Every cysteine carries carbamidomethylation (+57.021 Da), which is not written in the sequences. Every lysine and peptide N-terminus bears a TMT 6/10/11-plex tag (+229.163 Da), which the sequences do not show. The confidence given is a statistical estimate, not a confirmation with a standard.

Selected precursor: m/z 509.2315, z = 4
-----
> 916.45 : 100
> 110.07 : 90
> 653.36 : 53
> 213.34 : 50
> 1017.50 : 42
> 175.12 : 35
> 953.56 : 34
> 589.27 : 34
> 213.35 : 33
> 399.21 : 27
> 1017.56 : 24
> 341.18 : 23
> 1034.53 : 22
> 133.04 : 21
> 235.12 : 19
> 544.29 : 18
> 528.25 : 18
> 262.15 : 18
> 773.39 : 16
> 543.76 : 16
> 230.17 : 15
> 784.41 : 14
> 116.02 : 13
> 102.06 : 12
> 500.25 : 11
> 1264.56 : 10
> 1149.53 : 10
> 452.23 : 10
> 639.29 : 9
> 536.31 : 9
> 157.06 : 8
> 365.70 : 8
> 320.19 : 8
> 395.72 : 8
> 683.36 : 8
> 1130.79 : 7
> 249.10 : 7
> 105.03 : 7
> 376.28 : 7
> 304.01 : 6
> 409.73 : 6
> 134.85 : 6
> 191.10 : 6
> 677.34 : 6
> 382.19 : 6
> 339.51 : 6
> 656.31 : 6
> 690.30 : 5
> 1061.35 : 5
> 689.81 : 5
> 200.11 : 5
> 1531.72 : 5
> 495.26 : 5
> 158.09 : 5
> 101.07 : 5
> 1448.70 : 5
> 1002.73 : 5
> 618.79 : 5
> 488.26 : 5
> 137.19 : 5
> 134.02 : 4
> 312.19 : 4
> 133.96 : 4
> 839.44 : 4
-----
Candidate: RSPCADTCSNQEHSR [0.99]
Modifications: only the fixed ones | Mass error: -1.8 ppm | Source protein: Mucin-5AC (MUC5AC, P98088) | Order taken from the database: R1-C4, A5-D6
Fragment assignments:
y1: 175.12
y2: 262.15
y3: 399.21
y3 2+: 200.11
y4: 528.25
y5: 656.31
b4 2+: 365.70
b6: 916.45
b7: 1017.50
b8 2+: 589.27
b9: 1264.56
b10 2+: 689.81
y1-NH3: 158.09
y3-NH3: 382.19
y3-H2O 2+: 191.10
y5-NH3: 639.29
b7-H2O 2+: 500.25
Imm-Q: 101.07
Imm-E: 102.06
Imm-H: 110.07
Imm-C(cam): 133.04
intact tag: 230.17

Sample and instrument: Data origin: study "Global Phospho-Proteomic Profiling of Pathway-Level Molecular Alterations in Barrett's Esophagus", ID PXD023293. The sample is from Homo sapiens. Enzyme used for proteolysis: trypsin. Instrument of acquisition: Q Exactive HF-X. The peak lists were processed by MaxQuant, which moves fragments of known charge to their 1+ m/z.